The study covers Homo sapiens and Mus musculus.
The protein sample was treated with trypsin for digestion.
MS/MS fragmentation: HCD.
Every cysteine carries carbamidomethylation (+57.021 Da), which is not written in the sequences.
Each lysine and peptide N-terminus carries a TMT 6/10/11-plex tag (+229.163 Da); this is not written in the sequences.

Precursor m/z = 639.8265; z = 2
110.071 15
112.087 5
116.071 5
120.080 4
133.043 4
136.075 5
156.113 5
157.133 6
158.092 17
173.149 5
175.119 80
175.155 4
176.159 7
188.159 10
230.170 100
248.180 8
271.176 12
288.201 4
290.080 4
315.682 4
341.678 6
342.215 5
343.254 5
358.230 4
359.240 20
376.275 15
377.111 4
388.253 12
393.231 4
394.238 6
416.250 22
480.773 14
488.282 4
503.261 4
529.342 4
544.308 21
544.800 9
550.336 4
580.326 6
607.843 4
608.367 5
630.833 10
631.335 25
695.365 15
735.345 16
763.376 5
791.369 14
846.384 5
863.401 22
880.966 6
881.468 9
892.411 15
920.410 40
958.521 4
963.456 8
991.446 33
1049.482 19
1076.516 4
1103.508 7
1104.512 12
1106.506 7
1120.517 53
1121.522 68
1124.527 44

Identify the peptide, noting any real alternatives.
WQSCEALR
ID confidence: firm, 99%

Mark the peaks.
Imm-R-NH3 = 112.087, Imm-C(cam) = 133.043, y1-NH3 = 158.092, y1 = 175.119, intact tag = 230.170, y2-NH3 = 271.176, y2 = 288.201, y3-NH3 = 342.215, y3 = 359.240, int(SCE) = 377.111, a1 = 388.253, b1 = 416.250, y4 = 488.282, b2 = 544.308, b3 = 631.335, y6 = 735.345, a4 = 763.376, b4 = 791.369, y7-NH3 = 846.384, y7 = 863.401, a5 = 892.411, b5 = 920.410, a6 = 963.456, b6 = 991.446

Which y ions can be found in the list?
y1, y2, y3, y4, y6 and y7.

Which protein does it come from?
TGF-beta receptor type-1 (TGFBR1, P36897, Homo sapiens), residues 458 to 465 (not unique: other genes encoding it, 3).

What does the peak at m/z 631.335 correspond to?
The ion b3 accounts for m/z 631.335: the first 3 residues (WQS), charge 1+.

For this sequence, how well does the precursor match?
The m/z calculates to 639.8267, so the error is -0.4 ppm.